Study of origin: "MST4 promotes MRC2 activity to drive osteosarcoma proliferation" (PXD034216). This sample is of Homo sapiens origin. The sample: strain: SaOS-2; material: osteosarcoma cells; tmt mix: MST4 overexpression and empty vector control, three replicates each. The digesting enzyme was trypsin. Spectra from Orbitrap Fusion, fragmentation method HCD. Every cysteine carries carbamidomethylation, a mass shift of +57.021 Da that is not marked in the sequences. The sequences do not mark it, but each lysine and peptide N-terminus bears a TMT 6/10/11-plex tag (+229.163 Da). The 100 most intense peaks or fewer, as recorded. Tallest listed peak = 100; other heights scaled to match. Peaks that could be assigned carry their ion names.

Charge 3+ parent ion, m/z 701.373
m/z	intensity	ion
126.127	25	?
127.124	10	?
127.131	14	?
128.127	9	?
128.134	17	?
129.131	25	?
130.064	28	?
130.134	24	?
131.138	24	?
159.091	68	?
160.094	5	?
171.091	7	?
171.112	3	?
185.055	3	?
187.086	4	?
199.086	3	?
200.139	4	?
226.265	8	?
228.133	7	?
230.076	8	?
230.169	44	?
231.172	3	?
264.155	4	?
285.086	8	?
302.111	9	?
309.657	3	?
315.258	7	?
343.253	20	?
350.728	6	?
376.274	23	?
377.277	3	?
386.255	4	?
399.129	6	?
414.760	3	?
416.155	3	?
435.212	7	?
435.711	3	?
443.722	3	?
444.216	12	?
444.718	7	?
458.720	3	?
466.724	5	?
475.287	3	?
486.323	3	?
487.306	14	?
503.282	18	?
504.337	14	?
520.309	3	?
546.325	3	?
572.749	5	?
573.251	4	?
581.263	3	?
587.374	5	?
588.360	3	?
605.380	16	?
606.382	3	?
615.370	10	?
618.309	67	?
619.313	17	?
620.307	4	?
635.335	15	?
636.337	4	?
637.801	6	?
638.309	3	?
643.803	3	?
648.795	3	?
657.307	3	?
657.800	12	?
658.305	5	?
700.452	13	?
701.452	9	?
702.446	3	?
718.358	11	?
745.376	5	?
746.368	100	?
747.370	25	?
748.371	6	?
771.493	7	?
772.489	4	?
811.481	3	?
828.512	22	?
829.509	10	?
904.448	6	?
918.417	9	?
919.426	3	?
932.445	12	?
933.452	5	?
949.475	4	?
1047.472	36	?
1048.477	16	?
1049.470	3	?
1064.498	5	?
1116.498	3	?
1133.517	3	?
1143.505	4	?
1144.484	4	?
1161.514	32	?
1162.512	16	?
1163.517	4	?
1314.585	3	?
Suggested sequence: no peptide assigned
Measured neutral mass: 2101.097 Da